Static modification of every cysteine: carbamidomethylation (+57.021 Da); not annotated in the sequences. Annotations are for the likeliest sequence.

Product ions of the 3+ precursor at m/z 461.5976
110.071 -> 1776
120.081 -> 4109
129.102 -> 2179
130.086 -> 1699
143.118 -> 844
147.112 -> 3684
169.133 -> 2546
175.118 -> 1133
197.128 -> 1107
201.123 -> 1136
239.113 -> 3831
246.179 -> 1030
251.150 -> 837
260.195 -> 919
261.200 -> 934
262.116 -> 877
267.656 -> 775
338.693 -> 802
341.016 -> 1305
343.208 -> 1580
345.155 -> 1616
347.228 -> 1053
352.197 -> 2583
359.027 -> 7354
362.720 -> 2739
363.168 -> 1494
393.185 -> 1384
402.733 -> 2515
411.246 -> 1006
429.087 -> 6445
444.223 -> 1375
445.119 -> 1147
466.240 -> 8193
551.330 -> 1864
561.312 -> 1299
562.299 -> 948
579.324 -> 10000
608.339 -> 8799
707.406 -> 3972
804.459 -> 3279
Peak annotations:
mz,ion
147.112,y1
246.179,y2
347.228,y3
608.339,y5
707.406,y6
804.459,y7
402.733,y7(2+)
239.113,b2
352.197,b3
466.240,b4
579.324,b5
338.693,b6(2+)
129.102,y1-18
130.086,y1-17
561.312,b5-18
562.299,b5-17
551.330,a5
169.133,internal PV-28
197.128,internal PV
201.123,internal TV
251.150,internal HL
262.116,internal FN
345.155,internal FNT-18
363.168,internal FNT
110.071,H immonium
120.081,F immonium
Best candidate: THLNLPVFNTVK
ID confidence: almost certain, 99%
Other possibilities: none
Modifications: none; Molecular formula: C64H103N17O17; Monoisotopic mass: 1381.7718 Da; Precursor error: -0.6 ppm; Matched intensity: 72%; Cleavages seen: 9 of 11; Source protein: Succinate--CoA ligase [ADP/GDP-forming] subunit alpha, mitochondrial (NEZAVI_LOCUS9860, A0A9P0HFG9); Taxon: Nezara viridula; Measured neutral mass: 1381.771 Da; Order not fixed by the main ion series: T1-H2, F8-N9

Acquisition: The analysed material came from Nezara viridula. Experimental condition: material: salivary glands; sex and stage: mature female; extract: soluble protein extract, trypsin digest. The protein sample was treated with trypsin for digestion. The measurements were made on Q Exactive Plus.